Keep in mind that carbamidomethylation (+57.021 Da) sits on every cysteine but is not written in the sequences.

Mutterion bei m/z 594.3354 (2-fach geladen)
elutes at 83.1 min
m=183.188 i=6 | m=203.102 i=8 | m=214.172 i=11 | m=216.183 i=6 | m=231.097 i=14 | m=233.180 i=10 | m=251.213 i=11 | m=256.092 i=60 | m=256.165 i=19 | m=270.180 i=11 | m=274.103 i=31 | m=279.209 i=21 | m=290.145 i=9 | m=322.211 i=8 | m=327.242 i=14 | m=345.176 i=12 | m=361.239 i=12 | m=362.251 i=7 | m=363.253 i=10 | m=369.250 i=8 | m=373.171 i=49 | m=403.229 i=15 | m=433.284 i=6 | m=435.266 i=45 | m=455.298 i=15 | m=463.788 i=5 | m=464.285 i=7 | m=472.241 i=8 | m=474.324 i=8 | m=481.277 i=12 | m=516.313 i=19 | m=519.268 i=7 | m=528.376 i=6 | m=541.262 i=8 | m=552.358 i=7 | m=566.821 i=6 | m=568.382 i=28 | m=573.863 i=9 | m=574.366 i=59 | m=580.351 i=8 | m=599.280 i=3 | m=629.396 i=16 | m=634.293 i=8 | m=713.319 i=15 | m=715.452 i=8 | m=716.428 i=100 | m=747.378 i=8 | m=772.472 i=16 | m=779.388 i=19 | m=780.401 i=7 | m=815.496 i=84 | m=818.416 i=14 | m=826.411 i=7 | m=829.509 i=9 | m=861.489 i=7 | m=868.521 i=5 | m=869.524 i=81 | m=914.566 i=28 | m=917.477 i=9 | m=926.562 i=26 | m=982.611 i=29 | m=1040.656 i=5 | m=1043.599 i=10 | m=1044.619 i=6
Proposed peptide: [+43.0058]-TEVVSLLLDR (confident, 99%)
Modifications: carbamylation on the N-terminus
Formula: C51H90N14O18
Theoretical neutral mass: 1186.6558 Da
Error: +0.4 ppm
Share of listed intensity explained: 40%
Backbone bonds with an ion: 8 of 9
Protein: Ankyrin repeat domain-containing protein 17 (ANKRD17, O75179)
Location: 1265-1274
Residues whose order the peaks leave open: D9-R10
Annotation:
256.09: b2-18
274.10: b2
290.15: y2
345.18: a3
373.17: b3
403.23: y3
472.24: b4
516.31: y4
541.26: b5-18
629.40: y5
716.43: y6
815.50: y7
914.57: y8
1043.60: y9

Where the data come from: The sample derives from Homo sapiens. Sample details: strain: BT-474; material: cultured breast cancer cells; extract: full proteome, hydrophilic strong anion exchange fractionation; fraction: 9. Protein digestion was performed with trypsin. Fragmentation method: HCD.